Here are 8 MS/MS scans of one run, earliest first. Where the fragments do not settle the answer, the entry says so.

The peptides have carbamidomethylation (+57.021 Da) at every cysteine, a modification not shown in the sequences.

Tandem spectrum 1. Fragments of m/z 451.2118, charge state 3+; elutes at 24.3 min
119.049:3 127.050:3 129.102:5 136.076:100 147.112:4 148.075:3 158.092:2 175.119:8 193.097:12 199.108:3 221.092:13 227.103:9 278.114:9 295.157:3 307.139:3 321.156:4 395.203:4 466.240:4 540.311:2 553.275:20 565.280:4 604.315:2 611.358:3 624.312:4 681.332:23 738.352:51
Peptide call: unidentified

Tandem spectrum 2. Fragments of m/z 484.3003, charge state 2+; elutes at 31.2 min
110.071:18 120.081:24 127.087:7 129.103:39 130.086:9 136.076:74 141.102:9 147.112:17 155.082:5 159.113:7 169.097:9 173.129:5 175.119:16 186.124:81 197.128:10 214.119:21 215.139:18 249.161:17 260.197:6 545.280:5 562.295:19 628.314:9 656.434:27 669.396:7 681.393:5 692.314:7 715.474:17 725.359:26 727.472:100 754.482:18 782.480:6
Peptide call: no confident match

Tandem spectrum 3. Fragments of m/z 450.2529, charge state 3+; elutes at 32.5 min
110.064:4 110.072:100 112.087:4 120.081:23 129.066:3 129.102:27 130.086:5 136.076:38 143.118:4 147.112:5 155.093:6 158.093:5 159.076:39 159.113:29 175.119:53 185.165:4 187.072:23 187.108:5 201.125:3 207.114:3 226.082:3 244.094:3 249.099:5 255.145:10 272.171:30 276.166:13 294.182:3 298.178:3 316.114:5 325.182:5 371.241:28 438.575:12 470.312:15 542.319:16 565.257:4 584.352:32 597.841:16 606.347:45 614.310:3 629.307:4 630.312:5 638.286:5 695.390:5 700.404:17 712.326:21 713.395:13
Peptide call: HQNIRPSLVER (65%); alternatively none of these (35%)
Interpreted peaks:
110.064 4 ?
110.072 100 imm. H
112.087 4 imm. R-NH3
120.081 23 ?
129.066 3 ?
129.102 27 ?
130.086 5 ?
136.076 38 ?
143.118 4 ?
147.112 5 ?
155.093 6 ?
158.093 5 y(1)-NH3
159.076 39 ?
159.113 29 ?
175.119 53 y(1)
185.165 4 ?
187.072 23 ?
187.108 5 ?
201.125 3 ?
207.114 3 ?
226.082 3 ?
244.094 3 ?
249.099 5 b(2)-NH3
255.145 10 ?
272.171 30 ?
276.166 13 ?
294.182 3 ?
298.178 3 internal PSL
316.114 5 ?
325.182 5 b(5)++
371.241 28 ?
438.575 12 ?
470.312 15 ?
542.319 16 y(9)++
565.257 4 ?
584.352 32 ?
597.841 16 y(10)-NH3++
606.347 45 y(10)++
614.310 3 ?
629.307 4 ?
630.312 5 ?
638.286 5 ?
695.390 5 ?
700.404 17 y(6)
712.326 21 ?
713.395 13 ?

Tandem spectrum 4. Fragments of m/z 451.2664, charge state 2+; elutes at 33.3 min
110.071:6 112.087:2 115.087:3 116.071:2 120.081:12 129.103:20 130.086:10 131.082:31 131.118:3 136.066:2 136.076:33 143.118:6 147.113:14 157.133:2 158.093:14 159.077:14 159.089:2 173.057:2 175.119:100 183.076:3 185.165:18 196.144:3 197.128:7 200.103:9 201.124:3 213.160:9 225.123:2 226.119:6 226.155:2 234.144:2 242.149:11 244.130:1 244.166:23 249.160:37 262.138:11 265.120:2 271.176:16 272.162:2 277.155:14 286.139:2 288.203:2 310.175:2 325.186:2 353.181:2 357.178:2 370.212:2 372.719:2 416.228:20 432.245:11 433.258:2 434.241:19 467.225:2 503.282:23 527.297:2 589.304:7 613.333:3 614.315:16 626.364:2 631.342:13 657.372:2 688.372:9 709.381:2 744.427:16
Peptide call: unknown
Some peaks fit a peptide that may have been co-isolated: SALQAGIDK/2 at m/z 451.75, with y(1) 147.113, b(2) 159.077, y(2) 262.138, b(3) 272.162, y(4) 432.245, y(5) 503.282, y(6) 631.342, y(7) 744.427

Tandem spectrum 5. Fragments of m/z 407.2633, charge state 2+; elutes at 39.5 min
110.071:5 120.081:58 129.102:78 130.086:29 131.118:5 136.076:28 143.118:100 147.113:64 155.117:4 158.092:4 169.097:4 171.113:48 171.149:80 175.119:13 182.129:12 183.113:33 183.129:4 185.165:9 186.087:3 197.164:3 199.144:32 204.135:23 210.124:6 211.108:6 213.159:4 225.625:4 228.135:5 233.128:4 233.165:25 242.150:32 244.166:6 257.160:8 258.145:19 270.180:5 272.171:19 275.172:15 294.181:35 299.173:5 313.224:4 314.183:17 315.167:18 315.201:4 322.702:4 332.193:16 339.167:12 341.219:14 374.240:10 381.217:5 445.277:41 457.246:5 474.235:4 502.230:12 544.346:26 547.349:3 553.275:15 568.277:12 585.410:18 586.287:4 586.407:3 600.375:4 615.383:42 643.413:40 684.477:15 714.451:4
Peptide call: AVVVLQGK (95%)
Calculated mass: 812.5120 Da
Protein: 60S ribosomal protein L27 (LOC101255809, A0A3Q7HCR0)
Species: Solanum lycopersicum
Interpreted peaks:
110.071 5 ?
120.081 58 ?
129.102 78 y(1)-H2O
130.086 29 y(1)-NH3
131.118 5 ?
136.076 28 ?
143.118 100 a(2)
147.113 64 y(1)
155.117 4 ?
158.092 4 ?
169.097 4 ?
171.113 48 b(2)
171.149 80 ?
175.119 13 ?
182.129 12 ?
183.113 33 ?
183.129 4 ?
185.165 9 ?
186.087 3 ?
197.164 3 ?
199.144 32 ?
204.135 23 y(2)
210.124 6 ?
211.108 6 ?
213.159 4 ?
225.625 4 ?
228.135 5 ?
233.128 4 ?
233.165 25 ?
242.150 32 ?
244.166 6 ?
257.160 8 ?
258.145 19 ?
270.180 5 b(3)
272.171 19 ?
275.172 15 ?
294.181 35 ?
299.173 5 internal LQG
313.224 4 ?
314.183 17 y(3)-H2O
315.167 18 y(3)-NH3
315.201 4 ?
322.702 4 ?
332.193 16 y(3)
339.167 12 ?
341.219 14 internal VLQ
374.240 10 ?
381.217 5 ?
445.277 41 y(4)
457.246 5 ?
474.235 4 ?
502.230 12 ?
544.346 26 y(5)
547.349 3 ?
553.275 15 ?
568.277 12 ?
585.410 18 ?
586.287 4 ?
586.407 3 ?
600.375 4 ?
615.383 42 ?
643.413 40 y(6)
684.477 15 ?
714.451 4 ?

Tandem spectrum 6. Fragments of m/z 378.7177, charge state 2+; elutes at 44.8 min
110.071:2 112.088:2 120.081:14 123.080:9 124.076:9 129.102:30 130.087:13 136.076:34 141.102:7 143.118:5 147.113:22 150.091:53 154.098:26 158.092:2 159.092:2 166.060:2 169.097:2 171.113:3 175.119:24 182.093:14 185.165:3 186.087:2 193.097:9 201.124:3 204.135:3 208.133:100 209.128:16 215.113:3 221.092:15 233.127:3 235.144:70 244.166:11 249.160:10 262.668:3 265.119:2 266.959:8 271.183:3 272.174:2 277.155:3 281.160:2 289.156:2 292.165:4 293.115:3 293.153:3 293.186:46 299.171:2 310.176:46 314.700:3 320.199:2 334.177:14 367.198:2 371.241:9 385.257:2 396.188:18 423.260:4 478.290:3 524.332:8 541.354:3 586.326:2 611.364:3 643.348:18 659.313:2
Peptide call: IGNEVPK (35%); alternatively none of these (65%)
Interpreted peaks:
110.071 2 ?
112.088 2 ?
120.081 14 ?
123.080 9 ?
124.076 9 ?
129.102 30 y(1)-H2O
130.087 13 y(1)-NH3
136.076 34 ?
141.102 7 ?
143.118 5 a(2)
147.113 22 y(1)
150.091 53 ?
154.098 26 ?
158.092 2 ?
159.092 2 ?
166.060 2 ?
169.097 2 ?
171.113 3 b(2)
175.119 24 ?
182.093 14 ?
185.165 3 ?
186.087 2 ?
193.097 9 ?
201.124 3 ?
204.135 3 ?
208.133 100 ?
209.128 16 ?
215.113 3 ?
221.092 15 ?
233.127 3 ?
235.144 70 ?
244.166 11 y(2)
249.160 10 ?
262.668 3 ?
265.119 2 ?
266.959 8 ?
271.183 3 ?
272.174 2 ?
277.155 3 ?
281.160 2 ?
289.156 2 ?
292.165 4 ?
293.115 3 ?
293.153 3 ?
293.186 46 ?
299.171 2 ?
310.176 46 ?
314.700 3 ?
320.199 2 ?
334.177 14 ?
367.198 2 ?
371.241 9 ?
385.257 2 ?
396.188 18 b(4)-H2O
423.260 4 ?
478.290 3 ?
524.332 8 ?
541.354 3 ?
586.326 2 y(5)
611.364 3 ?
643.348 18 y(6)
659.313 2 ?

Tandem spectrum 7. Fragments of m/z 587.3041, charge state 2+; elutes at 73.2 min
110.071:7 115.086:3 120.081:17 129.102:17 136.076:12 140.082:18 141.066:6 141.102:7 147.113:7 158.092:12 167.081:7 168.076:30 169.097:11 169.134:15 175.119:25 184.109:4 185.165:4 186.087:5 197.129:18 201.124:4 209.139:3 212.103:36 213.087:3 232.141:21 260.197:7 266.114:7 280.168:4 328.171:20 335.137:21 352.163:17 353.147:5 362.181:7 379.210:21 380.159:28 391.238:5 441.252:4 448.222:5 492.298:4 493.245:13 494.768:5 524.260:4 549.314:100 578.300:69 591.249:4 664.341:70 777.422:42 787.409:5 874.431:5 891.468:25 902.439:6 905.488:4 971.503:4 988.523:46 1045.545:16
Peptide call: EGPNLNGLFGR (90%)
Calculated mass: 1172.5938 Da
Protein: Cytochrome c (P00060)
Species: Solanum lycopersicum
Interpreted peaks:
110.071 7 ?
115.086 3 ?
120.081 17 imm. F
129.102 17 ?
136.076 12 ?
140.082 18 ?
141.066 6 ?
141.102 7 ?
147.113 7 ?
158.092 12 y(1)-NH3
167.081 7 ?
168.076 30 ?
169.097 11 ?
169.134 15 ?
175.119 25 y(1)
184.109 4 ?
185.165 4 ?
186.087 5 ?
197.129 18 ?
201.124 4 ?
209.139 3 ?
212.103 36 ?
213.087 3 ?
232.141 21 y(2)
260.197 7 ?
266.114 7 b(3)-H2O
280.168 4 ?
328.171 20 ?
335.137 21 ?
352.163 17 ?
353.147 5 ?
362.181 7 y(3)-NH3
379.210 21 y(3)
380.159 28 b(4)-H2O
391.238 5 ?
441.252 4 ?
448.222 5 ?
492.298 4 y(4)
493.245 13 b(5)-H2O
494.768 5 ?
524.260 4 ?
549.314 100 y(5)
578.300 69 parent-H2O++
591.249 4 ?
664.341 70 ?
777.422 42 ?
787.409 5 ?
874.431 5 ?
891.468 25 ?
902.439 6 ?
905.488 4 ?
971.503 4 ?
988.523 46 ?
1045.545 16 ?

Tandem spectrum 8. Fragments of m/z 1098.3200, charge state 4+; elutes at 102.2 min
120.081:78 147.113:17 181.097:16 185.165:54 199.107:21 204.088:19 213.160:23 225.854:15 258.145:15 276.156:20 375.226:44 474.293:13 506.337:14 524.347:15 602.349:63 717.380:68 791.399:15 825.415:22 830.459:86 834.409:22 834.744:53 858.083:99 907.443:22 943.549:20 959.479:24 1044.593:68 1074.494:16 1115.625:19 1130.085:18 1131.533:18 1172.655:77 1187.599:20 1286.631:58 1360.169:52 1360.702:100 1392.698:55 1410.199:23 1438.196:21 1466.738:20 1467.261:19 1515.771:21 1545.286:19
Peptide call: no confident match

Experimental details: Biological source: Solanum lycopersicum. Sample details: strain: Micro-Tom; material: stamens from 10 mm floral buds. Proteolytic enzyme: trypsin. Source instrument: Q Exactive.